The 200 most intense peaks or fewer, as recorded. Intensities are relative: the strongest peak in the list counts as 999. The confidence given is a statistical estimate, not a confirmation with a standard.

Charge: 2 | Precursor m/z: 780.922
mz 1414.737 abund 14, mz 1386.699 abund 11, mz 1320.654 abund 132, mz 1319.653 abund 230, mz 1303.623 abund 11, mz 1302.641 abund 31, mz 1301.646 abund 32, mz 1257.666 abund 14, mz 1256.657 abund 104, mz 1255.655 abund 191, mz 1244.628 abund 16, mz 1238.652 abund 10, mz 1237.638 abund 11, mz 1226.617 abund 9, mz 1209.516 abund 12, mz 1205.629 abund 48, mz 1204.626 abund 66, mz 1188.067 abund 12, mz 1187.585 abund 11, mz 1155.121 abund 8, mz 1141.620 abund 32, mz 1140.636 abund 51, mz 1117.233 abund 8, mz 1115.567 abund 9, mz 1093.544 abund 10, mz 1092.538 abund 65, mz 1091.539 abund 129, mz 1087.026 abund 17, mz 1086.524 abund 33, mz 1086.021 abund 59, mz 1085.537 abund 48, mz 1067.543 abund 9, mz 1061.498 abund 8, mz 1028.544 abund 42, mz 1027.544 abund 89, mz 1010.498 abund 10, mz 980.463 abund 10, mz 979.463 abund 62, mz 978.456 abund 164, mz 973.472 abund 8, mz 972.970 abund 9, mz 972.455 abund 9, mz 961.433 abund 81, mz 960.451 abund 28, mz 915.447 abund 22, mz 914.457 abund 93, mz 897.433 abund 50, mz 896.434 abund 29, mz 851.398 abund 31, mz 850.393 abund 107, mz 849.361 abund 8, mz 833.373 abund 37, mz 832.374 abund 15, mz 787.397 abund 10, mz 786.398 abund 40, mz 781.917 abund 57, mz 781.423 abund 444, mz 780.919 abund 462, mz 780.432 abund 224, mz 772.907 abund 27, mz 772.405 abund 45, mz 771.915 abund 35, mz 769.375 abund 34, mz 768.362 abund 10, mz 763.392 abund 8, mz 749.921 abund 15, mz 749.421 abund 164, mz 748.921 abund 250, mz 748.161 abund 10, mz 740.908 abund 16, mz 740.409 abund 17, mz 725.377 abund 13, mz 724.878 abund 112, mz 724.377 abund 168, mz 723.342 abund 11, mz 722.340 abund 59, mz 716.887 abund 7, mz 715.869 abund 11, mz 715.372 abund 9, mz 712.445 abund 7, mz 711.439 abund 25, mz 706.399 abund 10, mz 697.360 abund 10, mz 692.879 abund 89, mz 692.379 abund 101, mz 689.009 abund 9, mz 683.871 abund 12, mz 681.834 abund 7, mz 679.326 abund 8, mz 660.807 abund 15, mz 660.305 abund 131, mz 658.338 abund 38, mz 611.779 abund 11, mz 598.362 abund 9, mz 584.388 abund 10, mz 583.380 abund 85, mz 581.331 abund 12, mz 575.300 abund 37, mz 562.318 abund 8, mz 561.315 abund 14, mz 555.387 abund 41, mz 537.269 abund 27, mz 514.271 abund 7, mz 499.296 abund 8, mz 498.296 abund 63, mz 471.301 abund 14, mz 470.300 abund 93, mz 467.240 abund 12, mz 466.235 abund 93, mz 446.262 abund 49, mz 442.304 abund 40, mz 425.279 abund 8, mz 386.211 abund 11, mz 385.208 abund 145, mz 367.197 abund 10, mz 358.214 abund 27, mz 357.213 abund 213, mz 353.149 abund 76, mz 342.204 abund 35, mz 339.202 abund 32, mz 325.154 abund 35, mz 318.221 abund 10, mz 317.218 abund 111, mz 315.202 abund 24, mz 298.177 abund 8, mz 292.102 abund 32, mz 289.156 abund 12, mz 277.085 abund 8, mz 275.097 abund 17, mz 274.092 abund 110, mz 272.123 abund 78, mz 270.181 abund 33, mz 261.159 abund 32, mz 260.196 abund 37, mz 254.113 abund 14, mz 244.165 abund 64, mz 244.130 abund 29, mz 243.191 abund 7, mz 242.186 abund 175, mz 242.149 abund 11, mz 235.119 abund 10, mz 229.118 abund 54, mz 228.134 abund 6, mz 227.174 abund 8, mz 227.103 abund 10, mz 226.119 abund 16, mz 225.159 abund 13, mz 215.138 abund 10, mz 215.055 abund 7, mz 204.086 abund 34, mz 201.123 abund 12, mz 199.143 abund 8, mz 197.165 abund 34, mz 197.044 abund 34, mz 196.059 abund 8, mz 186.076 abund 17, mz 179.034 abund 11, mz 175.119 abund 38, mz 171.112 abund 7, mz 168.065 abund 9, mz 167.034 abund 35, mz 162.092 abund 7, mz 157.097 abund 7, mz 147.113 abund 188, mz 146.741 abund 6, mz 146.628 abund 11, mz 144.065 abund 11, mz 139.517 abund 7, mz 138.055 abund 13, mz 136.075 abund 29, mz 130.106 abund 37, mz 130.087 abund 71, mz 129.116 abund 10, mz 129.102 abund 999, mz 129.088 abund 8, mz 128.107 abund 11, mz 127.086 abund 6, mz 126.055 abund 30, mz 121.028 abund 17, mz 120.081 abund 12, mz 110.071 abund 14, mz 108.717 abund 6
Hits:
  IKDLLQQM(ox)EEGLK [99%]
Chemical formula: C67H117N17O23S
Monoisotopic mass: 1559.8229 Da
Matched intensity: 71%
Backbone bonds with an ion: 12 of 12
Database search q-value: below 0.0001
Organism: Homo sapiens
Order taken from the database: none
Ions assigned: y1-H2O = 129.102; p++ = 780.919; p++ iso1 = 781.423; p-CH4SO++ = 748.921; y11 = 1319.653; b3 = 357.213; y11-CH4SO = 1255.655; y1 = 147.113; b2 = 242.186; y12++ = 724.377; y8 = 978.456; p-CH4SO++ iso1 = 749.421; y11 iso1 = 1320.654; y9 = 1091.539; y12++ iso1 = 724.878; y3 = 317.218; y7 = 850.393; y11-CH4SO iso1 = 1256.657; y12-CH4SO++ = 692.379; b4 = 470.300; y8-CH4SO = 914.457; y9-CH4SO = 1027.544; y12-CH4SO++ iso1 = 692.879; b5 = 583.380; y8-NH3 = 961.433; y1-NH3 = 130.087; y10 = 1204.626; y9 iso1 = 1092.538; y8 iso1 = 979.463; y6 = 722.340; y4 = 446.262; y10 iso1 = 1205.629; p-NH3++ = 772.405; y9-CH4SO iso1 = 1028.544; a5 = 555.387; a4 = 442.304; y7-CH4SO = 786.398; y6-CH4SO = 658.338; y5 = 575.300; y7-NH3 = 833.373; y1-H2O iso1 = 130.106; y2 = 260.196; int(DLL) = 342.204; p-H2O++ = 771.915; b11 = 1301.646; b3-H2O = 339.202; b11 iso1 = 1302.641; y7 iso1 = 851.398; y8-H2O = 960.451; y9-H2O++ = 537.269; p-NH3++ iso1 = 772.907; b3 iso1 = 358.214; b6 = 711.439; b10 = 1244.628; p-CH4SO++ iso2 = 749.921; b12 = 1414.737; y11-CH4SO iso2 = 1257.666; b4 iso1 = 471.301; y12++ iso2 = 725.377; b2-NH3 = 225.159; y6 iso1 = 723.342; b11-CH4SO = 1237.638; y12-NH3++ = 715.869; y3 iso1 = 318.221; b11-CH4SO iso1 = 1238.652; b5 iso1 = 584.388; y7-CH4SO iso1 = 787.397; y9 iso2 = 1093.544; y8 iso2 = 980.463; b10-H2O = 1226.617; y12-H2O++ = 715.372; b9 = 1115.567; b6 iso1 = 712.445; b2 iso1 = 243.191

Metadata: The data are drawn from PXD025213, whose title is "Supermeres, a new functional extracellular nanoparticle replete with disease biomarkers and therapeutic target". Organism of origin: Homo sapiens. Protease used: trypsin. Setup: Q Exactive Plus, HCD.